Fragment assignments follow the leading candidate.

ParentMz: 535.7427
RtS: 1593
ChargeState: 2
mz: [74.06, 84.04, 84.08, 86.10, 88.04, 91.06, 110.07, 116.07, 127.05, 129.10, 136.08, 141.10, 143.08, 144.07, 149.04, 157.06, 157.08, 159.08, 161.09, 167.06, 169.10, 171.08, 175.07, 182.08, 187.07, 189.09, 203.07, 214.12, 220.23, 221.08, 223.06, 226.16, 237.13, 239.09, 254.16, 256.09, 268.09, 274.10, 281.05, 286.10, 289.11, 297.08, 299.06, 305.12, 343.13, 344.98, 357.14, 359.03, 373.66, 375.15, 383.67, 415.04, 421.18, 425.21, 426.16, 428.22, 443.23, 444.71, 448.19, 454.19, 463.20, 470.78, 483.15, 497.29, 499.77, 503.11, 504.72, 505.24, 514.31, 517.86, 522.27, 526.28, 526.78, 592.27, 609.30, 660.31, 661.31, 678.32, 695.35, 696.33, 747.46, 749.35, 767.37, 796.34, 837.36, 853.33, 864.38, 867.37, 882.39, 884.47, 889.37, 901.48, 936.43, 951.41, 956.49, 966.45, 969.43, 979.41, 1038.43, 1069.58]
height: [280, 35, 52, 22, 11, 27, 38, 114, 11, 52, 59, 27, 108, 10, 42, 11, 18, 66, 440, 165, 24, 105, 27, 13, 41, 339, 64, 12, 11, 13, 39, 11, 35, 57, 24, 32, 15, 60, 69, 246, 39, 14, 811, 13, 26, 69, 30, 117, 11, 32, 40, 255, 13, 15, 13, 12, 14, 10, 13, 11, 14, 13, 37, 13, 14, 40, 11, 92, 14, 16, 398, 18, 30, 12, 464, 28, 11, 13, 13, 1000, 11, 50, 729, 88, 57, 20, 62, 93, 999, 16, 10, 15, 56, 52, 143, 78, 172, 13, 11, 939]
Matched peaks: a1 74.06, imm(D) 88.04, imm(Y) 136.08, internal-SS-H2O 157.06, internal-AS 159.08, a2 161.09, b2-H2O 171.08, internal-SS 175.07, y1 182.08, internal-DA 187.07, b2 189.09, internal-SD 203.07, internal-PR 254.16, internal-SDA-H2O 256.09, internal-SDA 274.10, b3-H2O 286.10, b4-H2O 357.14, b4 375.15, y3 425.21, internal-SSPR 428.22, y4-NH3 505.24, y4 522.27, y5-NH3 592.27, y5 609.30, y6-H2O 678.32, y6 696.33, y7-H2O 749.35, y7 767.37, y8-H2O 864.38, y8 882.39, y9-H2O 951.41, y9 969.43
Best hit: TSDASSPRSY, firm
Mods: none
Calculated monoisotopic mass: 1069.4676 Da
Precursor error: +3.0 ppm
Explained intensity: 58%
Bonds covered: 8 of 9
Measured neutral mass: 1069.471 Da
Order not fixed by the main ion series: R8-S9

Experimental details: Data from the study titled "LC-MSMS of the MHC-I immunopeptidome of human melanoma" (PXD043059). Source species: Homo sapiens. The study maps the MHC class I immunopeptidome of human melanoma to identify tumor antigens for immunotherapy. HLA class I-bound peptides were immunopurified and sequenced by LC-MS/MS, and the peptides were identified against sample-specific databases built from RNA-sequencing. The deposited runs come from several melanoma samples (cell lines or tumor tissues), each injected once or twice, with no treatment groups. Sample details: extract: MHC class I immunoprecipitated peptides. The peptides were not produced by a protease digestion step. The peptides were measured on orbitrap.